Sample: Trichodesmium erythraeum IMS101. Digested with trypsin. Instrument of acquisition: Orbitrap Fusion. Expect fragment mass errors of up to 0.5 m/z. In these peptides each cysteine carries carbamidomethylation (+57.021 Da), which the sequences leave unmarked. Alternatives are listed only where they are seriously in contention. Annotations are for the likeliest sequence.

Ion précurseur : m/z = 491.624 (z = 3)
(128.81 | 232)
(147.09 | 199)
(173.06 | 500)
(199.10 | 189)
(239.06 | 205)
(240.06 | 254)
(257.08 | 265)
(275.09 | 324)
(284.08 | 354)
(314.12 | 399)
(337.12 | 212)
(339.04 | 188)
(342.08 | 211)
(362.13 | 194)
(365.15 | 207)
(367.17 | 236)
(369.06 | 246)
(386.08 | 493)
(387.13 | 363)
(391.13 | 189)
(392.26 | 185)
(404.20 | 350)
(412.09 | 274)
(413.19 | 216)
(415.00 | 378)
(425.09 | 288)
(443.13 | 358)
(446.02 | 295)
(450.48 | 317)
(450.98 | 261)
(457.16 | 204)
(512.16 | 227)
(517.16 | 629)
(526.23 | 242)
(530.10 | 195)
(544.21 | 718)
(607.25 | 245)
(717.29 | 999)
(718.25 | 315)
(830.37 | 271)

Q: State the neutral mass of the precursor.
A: 1471.850 Da, from (m/z − 1.00728) × 3.

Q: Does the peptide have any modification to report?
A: No.

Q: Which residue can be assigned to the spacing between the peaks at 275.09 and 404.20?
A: The separation is 129.11, consistent with glutamate (E) at residue mass 129.04.

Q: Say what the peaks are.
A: 147.09 y1 +K, 275.09 y2 +Q, 404.20 y3 +E, 517.16 y4 +L, 717.29 y6 +SL, 830.37 y7 +I, 530.10 y9^2 +EV, 544.21 b5, 257.08 y2-H2O, 284.08 b3-H2O, 526.23 b10-H2O^2 or b5-H2O, 718.25 y6 M+1

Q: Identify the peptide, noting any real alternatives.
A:
* TSLLEVISLLEQK	confident

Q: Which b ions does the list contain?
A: b5.